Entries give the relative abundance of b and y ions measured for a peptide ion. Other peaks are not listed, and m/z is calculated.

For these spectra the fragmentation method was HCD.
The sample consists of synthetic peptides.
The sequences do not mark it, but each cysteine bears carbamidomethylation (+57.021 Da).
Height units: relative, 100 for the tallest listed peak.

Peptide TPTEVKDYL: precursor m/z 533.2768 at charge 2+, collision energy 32
132.10/23 y1;
199.11/51 b2;
295.17/14 y2;
300.16/5 b3;
386.20/3 b7^2+;
429.20/12 b4;
434.23/2 y7^2+;
467.73/10 b8^2+;
482.75/100 y8^2+;
528.27/8 b5;
538.29/36 y4;
637.36/39 y5;
656.36/3 b6;
766.40/28 y6;
771.39/14 b7;
867.45/49 y7;
934.45/5 b8;
964.50/7 y8

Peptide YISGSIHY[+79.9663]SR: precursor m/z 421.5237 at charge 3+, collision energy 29
175.12/12 y1;
262.15/3 y2;
277.15/4 b2;
321.62/42 y4^2+;
378.17/5 y5^2+;
421.21/12 b4;
421.68/21 y6^2+;
450.19/13 y7^2+;
493.71/100 y8^2+;
505.18/32 y3;
550.25/11 y9^2+;
642.24/60 y4;
755.32/10 y5;
899.38/4 y7

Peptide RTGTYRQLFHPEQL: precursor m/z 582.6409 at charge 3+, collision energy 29
132.10/2 y1;
260.16/10 y2;
368.20/2 b6^2+;
389.20/1 y3;
486.26/18 y4;
488.77/2 b8^2+;
562.30/10 b9^2+;
623.31/2 y5;
630.83/100 b10^2+;
679.36/2 b11^2+;
743.88/31 b12^2+;
744.88/5 y12^2+;
807.91/3 b13^2+

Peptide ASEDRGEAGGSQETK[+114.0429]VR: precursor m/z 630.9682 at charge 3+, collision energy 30
159.08/11 b2;
175.12/21 y1;
274.19/27 y2;
309.19/7 y4^2+;
373.16/4 b7^2+;
373.71/2 y5^2+;
403.15/1 b4;
408.68/3 b8^2+;
437.19/6 b9^2+;
437.74/9 y6^2+;
465.70/11 b10^2+;
481.26/11 y7^2+;
509.22/18 b11^2+;
509.77/2 y8^2+;
516.33/33 y3;
538.28/6 y9^2+;
559.25/7 b5;
573.24/11 b12^2+;
573.80/3 y10^2+;
616.27/3 b6;
617.37/99 y4;
637.77/14 b13^2+;
688.29/3 b14^2+;
744.88/3 y13^2+;
745.31/31 b7;
746.42/100 y5;
802.39/12 y14^2+;
809.36/3 b15^2+;
816.35/34 b8;
858.89/8 b16^2+;
866.91/24 y15^2+;
873.37/33 b9;
910.43/18 y16^2+;
930.39/50 b10;
961.51/8 y7;
1017.42/36 b11;
1075.55/5 y9;
1145.48/11 b12;
1274.52/4 b13;
1375.57/1 b14

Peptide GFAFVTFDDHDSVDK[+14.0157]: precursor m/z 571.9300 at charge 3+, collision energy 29
161.13/12 y1;
205.10/76 b2;
276.13/38 b3;
357.67/2 y6^2+;
415.19/11 y7^2+;
423.20/7 b4;
462.26/15 y4;
472.70/11 y8^2+;
546.24/34 y9^2+;
577.28/10 y5;
596.76/100 y10^2+;
646.29/73 y11^2+;
714.34/16 y6;
719.83/55 y12^2+;
755.35/61 y13^2+;
829.37/13 y7;
944.40/32 y8;
1091.46/29 y9;
1192.51/38 y10

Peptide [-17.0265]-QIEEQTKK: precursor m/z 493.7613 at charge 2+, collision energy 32
147.11/64 y1;
225.12/56 b2;
275.21/34 y2;
317.18/11 y5^2+;
354.17/48 b3;
376.26/54 y3;
381.70/51 y6^2+;
438.25/7 y7^2+;
483.21/22 b4;
504.31/57 y4;
611.27/5 b5;
633.36/100 y5;
712.31/11 b6;
762.40/75 y6;
840.41/4 b7

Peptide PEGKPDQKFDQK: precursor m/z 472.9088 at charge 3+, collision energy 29
147.11/45 y1;
227.10/57 b2;
275.17/79 y2;
284.12/7 b3;
312.65/19 b6^2+;
390.20/19 y3;
397.21/25 y6^2+;
412.22/29 b4;
440.73/20 b8^2+;
503.25/51 y8^2+;
514.26/9 b9^2+;
537.27/42 y4;
571.78/100 b10^2+;
595.81/54 y10^2+;
624.30/55 b6;
635.81/10 b11^2+;
660.33/73 y11^2+;
665.36/16 y5;
793.42/8 y6;
1005.50/53 y8

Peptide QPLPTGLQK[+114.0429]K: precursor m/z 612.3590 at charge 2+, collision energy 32
147.11/33 y1;
226.12/6 b2;
339.20/15 b3;
389.25/30 y2;
443.26/76 y7^2+;
499.80/9 y8^2+;
517.31/12 y3;
630.39/11 y4;
687.41/46 y5;
788.46/37 y6;
885.52/100 y7;
998.60/25 y8

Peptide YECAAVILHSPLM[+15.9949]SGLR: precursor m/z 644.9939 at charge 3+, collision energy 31
175.12/20 y1;
288.20/2 y2;
290.15/5 y5^2+;
293.11/86 b2;
345.22/3 y3;
395.22/7 y7^2+;
432.26/7 y4;
438.73/6 y8^2+;
453.14/29 b3;
507.26/40 y9^2+;
524.18/5 b4;
529.26/4 b9^2+;
563.81/17 y10^2+;
579.29/6 y5;
595.22/7 b5;
620.35/30 y11^2+;
669.88/25 y12^2+;
694.29/5 b6;
705.40/41 y13^2+;
740.92/43 y14^2+;
789.43/100 y7;
807.37/3 b7;
820.93/90 y15^2+;
876.46/98 y8;
885.46/23 y16^2+;
1013.52/58 y9;
1126.60/30 y10;
1239.69/15 y11;
1409.79/1 y13

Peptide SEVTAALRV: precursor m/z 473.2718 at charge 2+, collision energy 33
118.09/2 y1;
217.08/100 b2;
274.19/4 y2;
315.70/1 y6^2+;
316.15/8 b3;
387.27/7 y3;
417.20/3 b4;
458.31/23 y4;
529.35/41 y5;
630.39/82 y6;
729.46/41 y7

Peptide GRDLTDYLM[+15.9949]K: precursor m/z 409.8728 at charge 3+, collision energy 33
147.11/45 y1;
165.08/2 b3^2+;
214.13/9 b2;
272.15/8 b5^2+;
285.65/3 y4^2+;
294.15/55 y2;
329.16/100 b3;
407.23/43 y3;
442.24/54 b4;
543.29/11 b5;
570.30/16 y4;
658.32/52 b6;
685.32/17 y5;
786.37/3 y6;
821.38/4 b7